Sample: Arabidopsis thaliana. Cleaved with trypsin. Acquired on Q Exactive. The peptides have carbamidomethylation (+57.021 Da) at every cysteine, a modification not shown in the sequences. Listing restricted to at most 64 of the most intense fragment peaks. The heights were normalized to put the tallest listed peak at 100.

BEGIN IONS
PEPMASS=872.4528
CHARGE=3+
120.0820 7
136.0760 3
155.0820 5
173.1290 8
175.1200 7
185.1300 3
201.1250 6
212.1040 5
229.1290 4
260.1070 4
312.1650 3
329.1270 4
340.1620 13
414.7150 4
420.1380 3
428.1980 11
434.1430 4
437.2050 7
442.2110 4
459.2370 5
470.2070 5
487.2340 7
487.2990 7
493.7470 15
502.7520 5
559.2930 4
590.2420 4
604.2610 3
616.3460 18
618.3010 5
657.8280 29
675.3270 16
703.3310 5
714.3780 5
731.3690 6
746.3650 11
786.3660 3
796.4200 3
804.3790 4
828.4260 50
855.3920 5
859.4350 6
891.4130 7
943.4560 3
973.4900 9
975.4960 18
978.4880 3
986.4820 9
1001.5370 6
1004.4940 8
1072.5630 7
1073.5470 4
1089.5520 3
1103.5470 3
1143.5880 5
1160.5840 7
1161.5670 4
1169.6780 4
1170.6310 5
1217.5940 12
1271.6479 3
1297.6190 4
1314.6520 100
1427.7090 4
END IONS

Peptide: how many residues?
24 amino acid residues.

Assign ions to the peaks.
175.12 (y1), 487.30 (y4), 616.35 (y5), 731.37 (y6), 828.43 (y7), 414.72 (y7(2+)), 975.50 (y8), 1103.55 (y9), 1160.58 (y10), 1217.59 (y11), 1314.65 (y12), 657.83 (y12(2+)), 714.38 (y13(2+)), 260.11 (b2), 420.14 (b3), 590.24 (b5), 703.33 (b6), 804.38 (b7), 891.41 (b8), 1004.49 (b9), 1297.62 (y12-17), 786.37 (b7-18), 986.48 (b9-18), 155.08 (PG internal), 173.13 (SL-28 internal), 185.13 (LA internal), 201.13 (SL internal), 212.10 (PGG internal), 340.16 (PGGQ internal), 487.23 (PGGQF internal), 120.08 (F immonium)

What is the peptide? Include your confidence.
* VCCLGLTSLLALPGGQFPDEALQR: 0.99

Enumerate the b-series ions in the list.
b2, b3, b5, b6, b7, b8 and b9.

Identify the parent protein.
Importin beta-like SAD2 (SAD2, F4IRR2), residues 848 to 871; the same sequence is also encoded elsewhere (other genes: 1).